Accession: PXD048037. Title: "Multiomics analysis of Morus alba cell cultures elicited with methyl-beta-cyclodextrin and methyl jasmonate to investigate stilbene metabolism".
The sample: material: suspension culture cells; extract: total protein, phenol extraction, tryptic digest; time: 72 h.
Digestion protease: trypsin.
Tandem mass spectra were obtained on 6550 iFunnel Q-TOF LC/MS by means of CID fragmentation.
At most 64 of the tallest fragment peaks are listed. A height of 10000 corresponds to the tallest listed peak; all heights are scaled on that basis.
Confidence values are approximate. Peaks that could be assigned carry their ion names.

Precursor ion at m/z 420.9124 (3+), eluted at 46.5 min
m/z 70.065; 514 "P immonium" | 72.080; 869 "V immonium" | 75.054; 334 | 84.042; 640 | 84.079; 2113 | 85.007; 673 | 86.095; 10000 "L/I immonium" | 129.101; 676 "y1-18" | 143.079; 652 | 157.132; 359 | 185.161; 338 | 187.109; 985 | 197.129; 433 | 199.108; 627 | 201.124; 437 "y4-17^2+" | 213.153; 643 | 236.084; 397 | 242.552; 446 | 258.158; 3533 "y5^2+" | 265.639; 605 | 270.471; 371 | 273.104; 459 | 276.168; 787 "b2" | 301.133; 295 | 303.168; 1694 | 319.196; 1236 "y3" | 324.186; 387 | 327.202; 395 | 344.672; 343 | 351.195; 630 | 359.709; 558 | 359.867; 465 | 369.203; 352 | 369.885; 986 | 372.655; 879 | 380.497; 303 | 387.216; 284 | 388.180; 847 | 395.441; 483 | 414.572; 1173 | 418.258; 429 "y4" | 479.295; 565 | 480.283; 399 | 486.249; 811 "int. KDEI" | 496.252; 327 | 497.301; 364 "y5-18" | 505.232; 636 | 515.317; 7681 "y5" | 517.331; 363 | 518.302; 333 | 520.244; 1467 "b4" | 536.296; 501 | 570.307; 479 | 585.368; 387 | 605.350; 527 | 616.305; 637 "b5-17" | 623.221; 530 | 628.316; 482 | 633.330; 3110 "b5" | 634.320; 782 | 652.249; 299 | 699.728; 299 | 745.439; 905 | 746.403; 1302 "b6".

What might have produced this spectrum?
FKDEIIPVATK
How sure: 99%
Close rivals: none